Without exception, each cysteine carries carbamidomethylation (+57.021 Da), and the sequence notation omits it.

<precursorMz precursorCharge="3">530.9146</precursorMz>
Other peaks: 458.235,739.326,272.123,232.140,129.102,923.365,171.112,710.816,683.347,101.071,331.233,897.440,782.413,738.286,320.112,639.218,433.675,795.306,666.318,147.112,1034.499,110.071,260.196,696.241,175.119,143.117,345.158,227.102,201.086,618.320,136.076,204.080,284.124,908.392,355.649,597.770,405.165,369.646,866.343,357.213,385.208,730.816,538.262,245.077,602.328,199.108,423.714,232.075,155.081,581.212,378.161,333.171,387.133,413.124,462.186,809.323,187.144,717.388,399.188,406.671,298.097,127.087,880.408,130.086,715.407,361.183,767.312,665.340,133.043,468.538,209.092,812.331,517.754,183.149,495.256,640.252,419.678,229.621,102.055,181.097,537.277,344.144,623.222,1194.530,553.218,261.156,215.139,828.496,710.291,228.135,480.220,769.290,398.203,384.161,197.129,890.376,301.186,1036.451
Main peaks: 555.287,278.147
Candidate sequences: {"IGPECHDVQPPEGR": "99%"}
Modifications: only the fixed ones
Formula: C66H103N21O23S
Theoretical neutral mass: 1589.7256 Da
Residues whose order the peaks leave open: P3-E4
Peak assignments: y(1) (175.119), y(2) (232.140), y(3) (361.183), y(3)++ (181.097), y(4) (458.235), y(4)++ (229.621), y(5) (555.287), y(5)++ (278.147), y(6) (683.347), y(7) (782.413), y(8) (897.440), y(9) (1034.499), y(9)++ (517.754), y(10) (1194.530), y(10)++ (597.770), y(12)++ (710.816), y(13)++ (739.326), b(2) (171.112), b(7) (809.323), b(7)++ (405.165), b(8) (908.392), b(9) (1036.451), y(5)-H2O (537.277), y(5)-NH3 (538.262), y(6)-H2O (665.340), y(6)-NH3 (666.318), y(6)-H2O++ (333.171), y(8)-NH3 (880.408), y(13)-NH3++ (730.816), b(8)-H2O (890.376), a(2) (143.117), internal GP-CO (127.087), internal GP (155.081), internal PE-CO (199.108), internal PE-H2O (209.092), internal PE (227.102), internal VQ (228.135), internal GPE (284.124), internal CH (298.097), internal PEC (387.133), internal CHD (413.124), internal HDVQ (480.220), internal PECHD (639.218), internal PECHDV (738.286), imm(Q) (101.071), imm(E) (102.055), imm(H) (110.071), imm(C(cam)) (133.043)

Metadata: Sample origin: Homo sapiens. Proteins were digested with trypsin. Precursor fragmentation: HCD.